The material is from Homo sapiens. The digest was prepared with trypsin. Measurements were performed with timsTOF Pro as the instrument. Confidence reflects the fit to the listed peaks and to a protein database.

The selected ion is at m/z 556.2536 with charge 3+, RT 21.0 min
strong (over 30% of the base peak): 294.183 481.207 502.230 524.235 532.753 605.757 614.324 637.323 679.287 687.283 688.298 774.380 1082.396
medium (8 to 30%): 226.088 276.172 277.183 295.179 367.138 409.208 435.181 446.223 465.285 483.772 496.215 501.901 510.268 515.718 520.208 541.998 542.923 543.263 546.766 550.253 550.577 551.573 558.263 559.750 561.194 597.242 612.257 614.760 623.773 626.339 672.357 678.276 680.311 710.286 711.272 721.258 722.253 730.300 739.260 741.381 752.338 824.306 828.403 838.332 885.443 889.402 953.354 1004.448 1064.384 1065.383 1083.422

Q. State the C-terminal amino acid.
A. Lysine, K.

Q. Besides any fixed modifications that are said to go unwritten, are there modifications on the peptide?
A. No, none to report.

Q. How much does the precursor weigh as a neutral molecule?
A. A neutral mass of 1665.739 Da follows from (m/z − 1.00728) × 3.

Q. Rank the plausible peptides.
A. YKEENNDHLDDFK
Match probability: 0.99

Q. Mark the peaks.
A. {"y2-H2O": 276.172, "y2": 294.183, "internal NDH": 367.138, "y3": 409.208, "internal DHLD": 481.207, "y8(2+)": 502.230, "b8(2+)": 515.718, "y4": 524.235, "b4": 550.253, "precursor-NH3(3+)": 550.577, "y10-H2O(2+)": 614.760, "y10(2+)": 623.773, "y5": 637.323, "b11-H2O(2+)": 678.276, "y11-H2O(2+)": 679.287, "b11(2+)": 687.283, "y11(2+)": 688.298, "y12(2+)": 752.338, "y6": 774.380, "y7": 889.402}

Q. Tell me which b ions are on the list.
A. b4, b8 and b11.

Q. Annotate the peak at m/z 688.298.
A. m/z 688.298 is labelled y11(2+), which refers to the last 11 residues (EENNDHLDDFK), charge 2+.